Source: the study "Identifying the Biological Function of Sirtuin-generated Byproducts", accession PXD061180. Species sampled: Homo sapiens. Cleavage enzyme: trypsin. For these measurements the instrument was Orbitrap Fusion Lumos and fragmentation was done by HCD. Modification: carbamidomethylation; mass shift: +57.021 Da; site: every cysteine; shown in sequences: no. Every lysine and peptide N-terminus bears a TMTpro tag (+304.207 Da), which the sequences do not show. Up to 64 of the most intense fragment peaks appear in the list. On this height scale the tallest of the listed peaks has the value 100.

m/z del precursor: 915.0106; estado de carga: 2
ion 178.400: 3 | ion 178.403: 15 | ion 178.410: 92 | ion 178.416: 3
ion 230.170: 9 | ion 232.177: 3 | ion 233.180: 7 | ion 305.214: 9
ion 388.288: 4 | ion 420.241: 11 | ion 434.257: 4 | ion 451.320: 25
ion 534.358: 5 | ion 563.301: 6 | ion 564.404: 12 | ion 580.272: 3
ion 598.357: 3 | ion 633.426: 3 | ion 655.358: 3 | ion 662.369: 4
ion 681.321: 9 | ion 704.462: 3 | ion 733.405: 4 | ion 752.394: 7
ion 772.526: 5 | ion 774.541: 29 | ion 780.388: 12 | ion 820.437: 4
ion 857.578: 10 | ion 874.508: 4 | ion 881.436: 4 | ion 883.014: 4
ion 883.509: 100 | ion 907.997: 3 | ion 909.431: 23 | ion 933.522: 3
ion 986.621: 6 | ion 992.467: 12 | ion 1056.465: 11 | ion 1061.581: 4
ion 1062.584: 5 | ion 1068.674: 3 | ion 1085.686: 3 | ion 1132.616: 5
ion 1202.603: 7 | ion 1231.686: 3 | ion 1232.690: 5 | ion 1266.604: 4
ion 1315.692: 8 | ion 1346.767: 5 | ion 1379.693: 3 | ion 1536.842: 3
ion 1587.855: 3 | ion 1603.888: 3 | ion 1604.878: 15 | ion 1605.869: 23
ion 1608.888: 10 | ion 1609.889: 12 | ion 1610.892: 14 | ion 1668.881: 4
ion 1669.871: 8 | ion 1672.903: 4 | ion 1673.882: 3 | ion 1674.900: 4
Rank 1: EEVASLQAVM[+15.9949]K
Estimated confidence: highly likely, 90%
PTMs: oxidation on M10
Calculated monoisotopic mass: 1828.0261 Da
Backbone bonds with an ion: 10 of 10
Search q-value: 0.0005
Taxon: Homo sapiens
Order not shown by the fragments: none
Matched peaks: intact tag = 305.214, b1 = 434.257, y1 = 451.320, y2-CH4SO = 534.358, b2 = 563.301, y2 = 598.357, y3-CH4SO = 633.426, b3 = 662.369, y4-CH4SO = 704.462, b4 = 733.405, b5 = 820.437, b6 = 933.522, b7 = 1061.581, b7 M+1 = 1062.584, b8 = 1132.616, b9 = 1231.686, b9 M+1 = 1232.690